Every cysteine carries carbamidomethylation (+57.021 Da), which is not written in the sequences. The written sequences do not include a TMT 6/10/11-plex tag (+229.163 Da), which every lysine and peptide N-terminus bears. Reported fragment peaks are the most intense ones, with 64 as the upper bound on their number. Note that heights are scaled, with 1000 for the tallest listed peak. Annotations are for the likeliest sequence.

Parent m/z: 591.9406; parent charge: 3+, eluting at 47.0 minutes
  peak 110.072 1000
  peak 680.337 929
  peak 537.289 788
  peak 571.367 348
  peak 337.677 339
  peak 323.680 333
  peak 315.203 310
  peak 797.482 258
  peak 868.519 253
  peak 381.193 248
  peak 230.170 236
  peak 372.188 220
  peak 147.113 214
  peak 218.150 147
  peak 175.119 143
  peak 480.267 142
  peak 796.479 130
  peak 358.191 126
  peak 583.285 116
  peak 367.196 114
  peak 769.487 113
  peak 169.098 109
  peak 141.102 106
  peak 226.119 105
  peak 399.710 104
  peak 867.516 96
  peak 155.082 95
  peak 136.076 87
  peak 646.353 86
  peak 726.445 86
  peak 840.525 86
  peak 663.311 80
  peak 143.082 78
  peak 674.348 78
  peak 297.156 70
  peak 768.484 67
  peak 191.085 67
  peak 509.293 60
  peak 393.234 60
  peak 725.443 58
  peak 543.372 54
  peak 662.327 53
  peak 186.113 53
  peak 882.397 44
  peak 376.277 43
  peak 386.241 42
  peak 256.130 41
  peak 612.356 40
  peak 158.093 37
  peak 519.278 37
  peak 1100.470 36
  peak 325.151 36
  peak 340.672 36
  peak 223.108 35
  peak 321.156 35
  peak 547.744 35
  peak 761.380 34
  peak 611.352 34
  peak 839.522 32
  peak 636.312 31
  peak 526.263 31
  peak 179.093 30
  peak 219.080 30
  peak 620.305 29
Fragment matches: y1 175.119; y4 526.263; y5 583.285; y6 680.337; y6^2+ 340.672; y8 882.397; y10 1100.470; b1 393.234; b2 480.267; b3 537.289; b4 674.348; b4^2+ 337.677; b5 761.380; b5^2+ 381.193; b8^2+ 547.744; y1-NH3 158.093; y2-NH3 321.156; y6-H2O 662.327; y6-NH3 663.311; b3-H2O 519.278; b5-H2O^2+ 372.188; a3 509.293; a4 646.353; int. PG 155.082; int. SM-CO 191.085; int. SM 219.080; int. PGT 256.130; imm. H 110.072; imm. Y 136.076; intact tag 230.170
Top hit: YSGHSMSDPGTSYR
Chance of being right: 99%
Other candidates: -
Mods: only the fixed ones | Elemental formula: C72[13C]4H113N20[15N]O26S | Calculated mass: 1772.7991 Da | Backbone bonds with an ion: 10 of 13 | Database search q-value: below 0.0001 | Stretches of unproven order: S7-D8, T11-Y13

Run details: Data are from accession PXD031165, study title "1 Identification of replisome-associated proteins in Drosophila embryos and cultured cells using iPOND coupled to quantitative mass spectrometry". Sampled organism(s): Drosophila melanogaster. Recorded for this sample: extract: iPOND streptavidin pull-down of EdU-labelled nascent chromatin; multiplexed conditions: EdU pulse and thymidine chase replicates. The digestion used trypsin. Fragmentation used: HCD.